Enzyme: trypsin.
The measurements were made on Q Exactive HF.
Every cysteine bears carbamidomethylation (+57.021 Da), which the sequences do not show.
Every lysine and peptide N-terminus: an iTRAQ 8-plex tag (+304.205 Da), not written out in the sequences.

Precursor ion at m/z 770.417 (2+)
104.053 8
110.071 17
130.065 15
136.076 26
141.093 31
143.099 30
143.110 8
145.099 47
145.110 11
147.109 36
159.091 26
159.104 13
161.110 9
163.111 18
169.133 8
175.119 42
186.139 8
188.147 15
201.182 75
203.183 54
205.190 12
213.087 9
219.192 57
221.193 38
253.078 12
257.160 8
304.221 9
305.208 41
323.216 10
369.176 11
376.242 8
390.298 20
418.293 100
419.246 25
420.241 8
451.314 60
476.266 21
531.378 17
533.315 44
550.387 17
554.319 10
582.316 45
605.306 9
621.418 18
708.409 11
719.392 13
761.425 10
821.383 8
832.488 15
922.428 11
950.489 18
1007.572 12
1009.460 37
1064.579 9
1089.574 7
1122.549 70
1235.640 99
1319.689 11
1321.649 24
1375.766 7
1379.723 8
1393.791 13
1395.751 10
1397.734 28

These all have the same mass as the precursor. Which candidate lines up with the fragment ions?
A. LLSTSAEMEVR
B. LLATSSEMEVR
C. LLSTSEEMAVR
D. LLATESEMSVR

LLSTSEEMAVR, choice C. Matched b and y ions stand at 7 for A, 5 for B, 10 for C and 5 for D.

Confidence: 0.99
Peak identities: {"y1": 175.119, "y4": 476.266, "y5": 605.306, "y7": 821.383, "y8": 922.428, "y9": 1009.460, "y10": 1122.549, "b1": 418.293, "b2": 531.378, "b7": 1064.579, "y2-17": 257.160, "a1": 390.298, "p-18^2+": 761.425, "immonium M": 104.053}